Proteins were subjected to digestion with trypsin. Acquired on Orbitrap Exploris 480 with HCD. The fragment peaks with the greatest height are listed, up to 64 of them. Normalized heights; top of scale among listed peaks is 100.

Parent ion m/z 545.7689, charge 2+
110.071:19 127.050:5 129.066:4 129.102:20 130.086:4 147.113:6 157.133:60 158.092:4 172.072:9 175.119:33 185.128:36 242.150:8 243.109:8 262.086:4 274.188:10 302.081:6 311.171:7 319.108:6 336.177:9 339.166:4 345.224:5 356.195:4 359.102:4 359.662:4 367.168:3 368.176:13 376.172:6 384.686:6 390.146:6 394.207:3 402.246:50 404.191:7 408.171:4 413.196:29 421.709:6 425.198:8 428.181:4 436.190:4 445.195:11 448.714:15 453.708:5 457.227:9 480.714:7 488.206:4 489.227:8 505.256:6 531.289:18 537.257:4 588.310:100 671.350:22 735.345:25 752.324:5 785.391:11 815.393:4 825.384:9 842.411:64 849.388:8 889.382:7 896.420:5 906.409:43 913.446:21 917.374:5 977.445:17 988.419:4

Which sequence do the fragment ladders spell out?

Given a precursor m/z of 545.7689 and a charge of 2+, the neutral mass equals 1089.523 Da.

The y ladder begins at 19.018 (water plus a proton) and is read from the C-terminus:
y1 175.119: +156.101 = R
y2 274.188: +99.069 = V
y3 345.224: +71.036 = A
y4 402.246: +57.022 = G
y5 531.289: +129.043 = E
y6 588.310: +57.021 = G
y7 735.345: +147.035 = M(+15.99)
y8 849.388: +114.043 = N
y9 906.409: +57.021 = G
y10 977.445: +71.036 = A
Going from the last y ion to the whole peptide (MH+): 113.09 = L/I

b ladder from the N-terminus, baseline proton = 1.007:
b2 185.128: +184.121 = possibly A + L/I
b3 242.150: +57.022 = G
b4 356.195: +114.045 = N

The peptide comes out as LAGNM(+15.99)GEGAVR, calculated mass 1089.524 Da. The mass differences alone cannot distinguish L from I.

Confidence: 0.99
Matched peaks: 588.31: y6, 842.41: y9-CH4SO, 157.13: a2, 402.25: y4, 906.41: y9, 185.13: b2, 175.12: y1, 735.35: y7, 671.35: y7-CH4SO, 913.45: y10-CH4SO, 531.29: y5, 977.45: y10, 368.18: y7(2+), 785.39: y8-CH4SO, 445.20: y9-NH3(2+), 274.19: y2, 336.18: y7-CH4SO(2+), 457.23: y10-CH4SO(2+), 172.07: int(GN), 243.11: int(AGN), 849.39: y8, 425.20: y8(2+), 489.23: y10(2+), 242.15: b3, 480.71: y10-NH3(2+), 889.38: y9-NH3, 421.71: y9-CH4SO(2+), 390.15: int(AGNM(+15.99)), 319.11: int(GNM(+15.99)), 453.71: y9(2+), 345.22: y3, 262.09: int(NM(+15.99)), 129.07: int(AG), 158.09: y1-NH3, 359.66: y7-NH3(2+), 356.20: b4, 537.26: parent-NH3(2+), 339.17: b4-NH3